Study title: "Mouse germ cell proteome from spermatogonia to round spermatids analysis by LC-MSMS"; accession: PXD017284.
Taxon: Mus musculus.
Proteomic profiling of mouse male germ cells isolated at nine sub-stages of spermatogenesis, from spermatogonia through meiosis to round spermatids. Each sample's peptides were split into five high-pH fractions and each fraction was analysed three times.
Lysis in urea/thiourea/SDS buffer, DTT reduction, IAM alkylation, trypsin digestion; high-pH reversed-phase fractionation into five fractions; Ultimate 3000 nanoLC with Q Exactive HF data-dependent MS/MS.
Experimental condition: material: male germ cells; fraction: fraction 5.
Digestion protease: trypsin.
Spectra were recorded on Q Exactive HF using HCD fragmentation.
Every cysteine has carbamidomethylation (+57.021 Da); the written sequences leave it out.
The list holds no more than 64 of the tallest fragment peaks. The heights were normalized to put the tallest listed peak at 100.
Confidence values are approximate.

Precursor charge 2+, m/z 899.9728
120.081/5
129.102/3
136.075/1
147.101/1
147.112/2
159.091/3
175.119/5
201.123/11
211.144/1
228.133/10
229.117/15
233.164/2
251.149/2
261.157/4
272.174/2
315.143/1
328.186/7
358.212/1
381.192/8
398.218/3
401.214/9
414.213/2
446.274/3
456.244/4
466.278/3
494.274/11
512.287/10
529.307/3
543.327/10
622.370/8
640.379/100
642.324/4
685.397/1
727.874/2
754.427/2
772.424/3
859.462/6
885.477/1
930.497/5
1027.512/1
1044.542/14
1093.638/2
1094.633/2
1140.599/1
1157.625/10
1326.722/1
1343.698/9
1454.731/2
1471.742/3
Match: DIVQWLNASSGVKPER, secure
PTMs: none
Monoisotopic mass: 1797.9373 Da
Mass error: -3.5 ppm
Bonds covered: 12 of 15
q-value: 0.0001
Protein match: Rapamycin-insensitive companion of mTOR (Rictor, Q6QI06)
Position in protein: 629-644
Protein's organism: Mus musculus
Residues the ladder does not order: D1-I2, G11-V12, P14-E15
Fragment ions:
m/z 175.12: y1
m/z 401.21: y3
m/z 529.31: y4
m/z 685.40: y6
m/z 772.42: y7
m/z 859.46: y8
m/z 930.50: y9
m/z 1044.54: y10
m/z 1157.63: y11
m/z 1343.70: y12
m/z 229.12: b2
m/z 328.19: b3
m/z 456.24: b4
m/z 642.32: b5
m/z 1027.51: b9
m/z 512.29: y4-NH3
m/z 754.43: y7-H2O
m/z 1140.60: y11-NH3
m/z 1454.73: y13-NH3
m/z 727.87: y13-NH3(2+)
m/z 201.12: a2
m/z 228.13: internal VQ
m/z 315.14: internal QW
m/z 414.21: internal VQW
m/z 159.09: Imm-W